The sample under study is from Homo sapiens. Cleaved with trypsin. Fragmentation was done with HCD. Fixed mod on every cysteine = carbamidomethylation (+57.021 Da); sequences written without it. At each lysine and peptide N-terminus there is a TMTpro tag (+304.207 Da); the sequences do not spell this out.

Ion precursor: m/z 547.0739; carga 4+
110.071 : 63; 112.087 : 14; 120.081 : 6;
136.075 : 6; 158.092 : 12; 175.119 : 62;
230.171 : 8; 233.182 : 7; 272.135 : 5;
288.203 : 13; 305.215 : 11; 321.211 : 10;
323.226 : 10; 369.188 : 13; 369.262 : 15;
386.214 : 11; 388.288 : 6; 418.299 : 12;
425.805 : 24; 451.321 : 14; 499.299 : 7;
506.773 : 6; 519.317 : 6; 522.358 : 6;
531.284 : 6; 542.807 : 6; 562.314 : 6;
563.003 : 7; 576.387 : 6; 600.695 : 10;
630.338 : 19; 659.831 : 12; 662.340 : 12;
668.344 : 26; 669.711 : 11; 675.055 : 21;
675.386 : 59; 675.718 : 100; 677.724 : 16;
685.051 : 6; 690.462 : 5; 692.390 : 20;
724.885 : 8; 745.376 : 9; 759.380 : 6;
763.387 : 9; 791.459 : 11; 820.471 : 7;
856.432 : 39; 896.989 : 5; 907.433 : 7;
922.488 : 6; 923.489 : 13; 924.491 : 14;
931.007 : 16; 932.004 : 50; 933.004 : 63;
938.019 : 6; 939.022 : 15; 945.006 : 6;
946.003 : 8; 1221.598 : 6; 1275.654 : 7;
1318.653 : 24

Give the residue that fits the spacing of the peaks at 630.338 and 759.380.
The gap amounts to 129.042; the matching residue is glutamate (E) at residue mass 129.043.

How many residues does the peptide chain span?
13 residues in total.

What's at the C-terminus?
The residue is arginine (R).

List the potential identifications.
KIPPERPEMLPNR
How sure: confident

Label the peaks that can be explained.
112.087: Imm-R-NH3
158.092: y(1)-NH3
175.119: y(1)
272.135: y(2)-NH3
305.215: cleaved tag
369.188: y(3)-NH3
369.262: b(1) 2+
386.214: y(3)
425.805: b(2) 2+
499.299: y(4)
506.773: y(8) 2+
519.317: b(8) 3+
563.003: b(9) 3+
600.695: b(10) 3+
630.338: y(5)
659.831: y(11)-NH3 2+
668.344: y(11) 2+
724.885: y(12) 2+
759.380: y(6)
856.432: y(7)
1221.598: y(10)-NH3
1318.653: y(11)-NH3

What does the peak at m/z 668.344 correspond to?
The signal at m/z 668.344 corresponds to y(11) 2+, namely the last 11 residues (PPERPEMLPNR), charge 2+.

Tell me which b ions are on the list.
b1, b2, b8, b9 and b10.

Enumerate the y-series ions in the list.
y1, y3, y4, y5, y6, y7, y8, y11 and y12.

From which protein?
SH3 domain-containing kinase-binding protein 1 (SH3KBP1, Q96B97), residues 363 to 375.